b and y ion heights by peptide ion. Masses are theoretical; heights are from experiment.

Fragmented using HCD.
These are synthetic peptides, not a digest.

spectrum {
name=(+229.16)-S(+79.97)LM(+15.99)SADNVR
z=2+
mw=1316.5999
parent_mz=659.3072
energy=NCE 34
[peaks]
(175.119,50) = y1;
(274.187,9) = y2;
(388.230,100) = y3;
(397.169,28) = b1;
(503.257,7) = y4;
(510.253,3) = b2;
(574.294,16) = y5;
(657.288,5) = b3;
(661.326,22) = y6;
(808.362,5) = y7;
(921.446,6) = y8;
(930.384,7) = b6
}

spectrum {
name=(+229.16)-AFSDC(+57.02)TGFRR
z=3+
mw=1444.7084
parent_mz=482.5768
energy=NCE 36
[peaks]
(166.114,1) = y2++;
(175.119,73) = y1;
(268.159,4) = y4++;
(301.207,24) = b1;
(318.682,9) = y5++;
(331.220,2) = y2;
(398.698,100) = y6++;
(448.276,27) = b2;
(499.727,5) = y8++;
(535.310,32) = y4;
(573.261,12) = y9++;
(650.335,93) = b4;
(796.388,3) = y6;
(810.365,7) = b5;
(911.415,2) = y7;
(968.435,2) = b7;
(1115.503,3) = b8
}

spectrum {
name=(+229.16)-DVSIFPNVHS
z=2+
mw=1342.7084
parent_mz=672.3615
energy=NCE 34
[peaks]
(243.109,69) = y2;
(342.177,6) = y3;
(345.197,17) = b1;
(444.266,10) = b2;
(531.298,31) = b3;
(553.273,15) = y5;
(619.840,4) = b9++;
(644.382,72) = b4;
(791.450,100) = b5;
(1002.546,43) = b7;
(1101.614,23) = b8
}

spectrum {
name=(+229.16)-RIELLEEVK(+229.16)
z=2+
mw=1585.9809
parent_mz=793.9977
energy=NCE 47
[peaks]
(371.245,5) = b4++;
(376.276,80) = y1;
(386.271,100) = b1;
(427.787,6) = b5++;
(475.344,36) = y2;
(492.308,7) = b6++;
(499.355,8) = b2;
(604.387,18) = y3;
(628.398,55) = b3;
(733.429,12) = y4;
(741.482,12) = b4;
(846.513,8) = y5;
(854.566,11) = b5;
(959.597,3) = y6;
(983.609,22) = b6;
(1112.651,16) = b7;
(1211.720,3) = b8
}

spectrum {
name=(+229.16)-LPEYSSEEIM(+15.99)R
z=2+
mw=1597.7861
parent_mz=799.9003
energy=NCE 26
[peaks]
(175.119,8) = y1;
(343.254,100) = b1;
(435.238,6) = y3;
(564.281,4) = y4;
(569.350,7) = b3;
(628.777,6) = y10++;
(732.413,3) = b4;
(780.356,1) = y6;
(867.388,3) = y7;
(906.477,1) = b6;
(1030.451,5) = y8;
(1035.520,5) = b7;
(1164.562,10) = b8;
(1256.546,54) = y10;
(1277.646,5) = b9;
(1424.682,4) = b10
}

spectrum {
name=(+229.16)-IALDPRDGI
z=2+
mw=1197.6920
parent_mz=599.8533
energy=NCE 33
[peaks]
(343.254,4) = b1;
(414.291,3) = b2;
(527.375,2) = b3;
(557.304,100) = y5;
(642.402,82) = b4
}

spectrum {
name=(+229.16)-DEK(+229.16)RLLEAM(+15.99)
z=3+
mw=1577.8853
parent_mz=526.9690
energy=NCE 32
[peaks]
(166.053,91) = y1;
(237.090,38) = y2;
(345.197,68) = b1;
(416.252,24) = b3++;
(474.240,41) = b2;
(494.303,38) = b4++;
(550.845,15) = b5++;
(553.334,29) = y7++;
(607.387,12) = b6++;
(617.855,65) = y8++;
(671.908,100) = b7++;
(707.427,62) = b8++
}

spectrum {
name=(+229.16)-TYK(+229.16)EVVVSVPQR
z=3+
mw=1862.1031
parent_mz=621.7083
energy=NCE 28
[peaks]
(175.119,25) = y1;
(490.794,50) = b4++;
(540.329,50) = b5++;
(589.863,100) = b6++;
(639.397,50) = b7++;
(682.913,25) = b8++;
(685.399,25) = y6;
(732.447,25) = b9++
}

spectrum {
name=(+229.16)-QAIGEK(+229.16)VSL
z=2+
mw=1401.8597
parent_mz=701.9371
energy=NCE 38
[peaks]
(358.229,100) = b1;
(429.266,84) = b2;
(542.350,47) = b3;
(543.340,68) = b6++;
(592.874,37) = b7++;
(599.371,11) = b4;
(636.390,26) = b8++;
(675.460,21) = y4;
(728.414,26) = b5;
(804.503,5) = y5;
(861.524,37) = y6;
(974.608,16) = y7;
(1045.646,26) = y8
}

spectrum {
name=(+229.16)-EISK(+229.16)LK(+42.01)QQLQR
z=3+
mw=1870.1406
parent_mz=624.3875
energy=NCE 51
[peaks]
(175.119,91) = y1;
(303.178,14) = y2;
(359.213,100) = b1;
(416.262,9) = y3;
(458.797,34) = b4++;
(472.297,27) = b2;
(515.339,21) = b5++;
(544.320,6) = y4;
(559.329,17) = b3;
(600.392,11) = b6++;
(664.421,4) = b7++;
(672.379,7) = y5;
(842.484,8) = y6;
(916.587,2) = b4;
(955.568,7) = y7;
(1029.671,1) = b5
}